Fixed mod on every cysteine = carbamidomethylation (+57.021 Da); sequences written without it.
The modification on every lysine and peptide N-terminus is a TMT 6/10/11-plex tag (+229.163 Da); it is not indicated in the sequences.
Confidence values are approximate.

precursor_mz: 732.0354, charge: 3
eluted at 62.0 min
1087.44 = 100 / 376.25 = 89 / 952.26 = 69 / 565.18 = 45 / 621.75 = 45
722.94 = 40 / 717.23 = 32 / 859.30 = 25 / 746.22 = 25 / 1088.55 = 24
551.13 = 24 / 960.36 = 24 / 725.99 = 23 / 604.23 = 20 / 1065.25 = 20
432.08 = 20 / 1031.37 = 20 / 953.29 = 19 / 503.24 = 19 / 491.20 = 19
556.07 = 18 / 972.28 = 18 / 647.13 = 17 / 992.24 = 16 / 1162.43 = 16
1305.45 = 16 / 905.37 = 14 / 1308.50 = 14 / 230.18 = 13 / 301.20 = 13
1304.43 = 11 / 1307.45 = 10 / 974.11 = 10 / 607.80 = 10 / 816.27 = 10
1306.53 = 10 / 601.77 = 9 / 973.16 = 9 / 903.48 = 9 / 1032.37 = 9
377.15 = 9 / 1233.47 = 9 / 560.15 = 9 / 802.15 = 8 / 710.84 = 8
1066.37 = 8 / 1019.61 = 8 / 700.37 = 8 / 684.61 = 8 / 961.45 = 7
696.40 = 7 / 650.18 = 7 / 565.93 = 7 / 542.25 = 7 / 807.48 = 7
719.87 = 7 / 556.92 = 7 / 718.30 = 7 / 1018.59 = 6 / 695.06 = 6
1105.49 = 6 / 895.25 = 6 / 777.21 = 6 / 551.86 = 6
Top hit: MTESVQSHIGSLNWGYR
Chance of being right: 99%
Modified residues: only the fixed ones; Chemical formula: C93[13C]4H149N26[15N]O29S; Intensity explained: 30%; Taxon: Mus musculus; Precursor neutral mass: 2193.084 Da; Residues whose order the peaks leave open: M1-E3, S4-V5, S11-L12, W14-R17
Fragment ions: 695.06: y5+, 895.25: y7+, 952.26: y8+, 1065.25: y9+, 601.77: y10++, 802.15: y14++, 777.21: b5+, 905.37: b6+, 992.24: b7+, 565.18: b8++, 621.75: b9++, 807.48: b13++, 700.37: y12-H2O++, 556.07: b8-H2O++, 684.61: b11-H2O++, 725.99: precursor-H2O+++, 953.29: y8+ isotope, 1066.37: y9+ isotope

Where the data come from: Species: Mus musculus. The digesting enzyme was trypsin. Spectra were acquired by CID fragmentation. Fragment masses are of low resolution, good to about 0.5 m/z.